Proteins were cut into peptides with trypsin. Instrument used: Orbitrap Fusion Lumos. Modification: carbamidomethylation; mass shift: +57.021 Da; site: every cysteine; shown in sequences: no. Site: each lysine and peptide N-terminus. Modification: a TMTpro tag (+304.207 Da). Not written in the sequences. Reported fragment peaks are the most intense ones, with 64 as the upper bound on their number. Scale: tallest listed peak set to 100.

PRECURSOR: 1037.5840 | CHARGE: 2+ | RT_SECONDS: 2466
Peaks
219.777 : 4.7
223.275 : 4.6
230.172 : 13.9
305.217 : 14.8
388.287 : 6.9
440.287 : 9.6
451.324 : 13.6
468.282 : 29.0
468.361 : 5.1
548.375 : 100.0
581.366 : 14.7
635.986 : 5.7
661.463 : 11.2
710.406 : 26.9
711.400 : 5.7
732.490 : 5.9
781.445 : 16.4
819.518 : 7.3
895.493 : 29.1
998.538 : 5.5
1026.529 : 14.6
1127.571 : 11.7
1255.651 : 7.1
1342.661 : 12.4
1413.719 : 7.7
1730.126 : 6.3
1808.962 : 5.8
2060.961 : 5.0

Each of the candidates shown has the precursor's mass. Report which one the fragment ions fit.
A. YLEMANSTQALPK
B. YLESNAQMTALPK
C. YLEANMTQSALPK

Answer: C
The number of matched b and y ions is 10 for A, 9 for B and 15 for C.

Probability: 99%
Assigned peaks: 451.324 = y1 +K, 548.375 = y2 +P, 661.463 = y3 +L, 732.490 = y4 +A, 819.518 = y5 +S, 468.282 = b1 +Y, 581.366 = b2 +L, 710.406 = b3 +E, 781.445 = b4 +A, 895.493 = b5 +N, 1026.529 = b6 +M, 1127.571 = b7 +T, 1255.651 = b8 +Q, 1342.661 = b9 +S, 1413.719 = b10 +A, 440.287 = a1, 998.538 = a6, 305.217 = intact tag